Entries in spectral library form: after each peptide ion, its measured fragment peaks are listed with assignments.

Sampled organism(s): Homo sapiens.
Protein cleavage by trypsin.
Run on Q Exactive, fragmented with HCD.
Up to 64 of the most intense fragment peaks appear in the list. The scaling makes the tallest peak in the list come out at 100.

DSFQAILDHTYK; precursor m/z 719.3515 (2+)
ion 110.071: 37 "imm H"
ion 112.086: 3
ion 113.070: 3
ion 115.086: 5
ion 116.070: 3
ion 119.082: 3
ion 120.080: 100 "imm F"
ion 129.066: 4
ion 129.102: 16 "y1-H2O"
ion 130.066: 4
ion 130.086: 10 "y1-NH3"
ion 133.043: 3
ion 136.075: 22 "imm Y"
ion 142.032: 3
ion 147.113: 11 "y1"
ion 155.082: 3
ion 156.077: 3
ion 157.132: 4
ion 158.092: 4
ion 159.091: 9
ion 160.043: 3
ion 165.102: 8
ion 167.081: 4
ion 169.133: 3
ion 171.112: 4
ion 173.129: 4
ion 175.070: 5 "a2"
ion 175.118: 17
ion 183.150: 6
ion 185.090: 3
ion 187.144: 4
ion 197.128: 5
ion 199.177: 3
ion 201.124: 8
ion 202.085: 3
ion 203.065: 3 "b2"
ion 207.112: 6
ion 211.142: 3
ion 212.103: 4
ion 213.086: 4
ion 215.139: 3
ion 222.148: 4
ion 223.155: 4
ion 225.839: 17
ion 226.122: 3
ion 233.165: 4
ion 239.114: 5 "HT internal"
ion 240.097: 5
ion 240.159: 4
ion 241.082: 5
ion 253.093: 6 "DH internal"
ion 272.171: 3
ion 276.134: 7 "FQ internal"
ion 304.129: 3
ion 332.124: 6 "b3-H2O"
ion 366.181: 4
ion 411.226: 4 "y3"
ion 548.283: 5 "y4"
ion 661.339: 3
ion 663.316: 5 "y5"
ion 776.396: 4 "y6"
ion 889.466: 4 "y7"
ion 960.510: 8 "y8"
ion 1089.544: 3
Reliability: 99%

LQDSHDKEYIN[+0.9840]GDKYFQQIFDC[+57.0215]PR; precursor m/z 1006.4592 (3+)
ion 110.071: 100 "imm H"
ion 111.831: 21
ion 111.867: 18
ion 111.904: 13
ion 111.942: 11
ion 115.021: 30
ion 115.086: 15
ion 120.080: 44 "imm F"
ion 127.086: 13
ion 129.102: 90
ion 131.118: 17
ion 136.075: 35 "imm Y"
ion 141.102: 12
ion 142.032: 21
ion 147.112: 12
ion 155.080: 16
ion 160.042: 27
ion 167.079: 9
ion 169.097: 13
ion 173.128: 39
ion 175.118: 41 "y1"
ion 185.090: 12
ion 201.123: 24
ion 212.102: 15
ion 213.087: 14
ion 226.118: 21
ion 242.149: 13 "b2"
ion 253.093: 10 "HD internal"
ion 255.144: 16 "y2-NH3"
ion 272.171: 22 "y2"
ion 283.141: 10
ion 413.160: 9
ion 432.201: 45 "y3"
ion 547.226: 9 "y4"
ion 575.250: 10
ion 579.245: 9
ion 694.294: 25 "y5"
ion 696.296: 14 "b6"
ion 807.381: 20 "y6"
ion 832.363: 13
ion 837.379: 9 "y13 2+"
ion 859.323: 8
ion 859.832: 14
ion 860.323: 17
ion 895.403: 11 "b15-H2O 2+"
ion 904.403: 9 "b15 2+"
ion 905.901: 9
ion 906.402: 11
ion 935.430: 25 "y7"
ion 953.433: 9 "b8"
ion 988.432: 13
ion 997.450: 11
ion 1000.466: 13 "p-H2O 3+"
ion 1000.763: 14
ion 1001.142: 9
ion 1063.495: 19 "y8"
ion 1116.486: 10 "b9"
ion 1210.563: 27 "y9"
ion 1229.572: 12 "b10"
ion 1285.630: 13
ion 1295.536: 8
ion 1344.611: 9 "b11"
ion 1373.631: 14 "y10"
ion 1663.734: 8
Reliability: 98%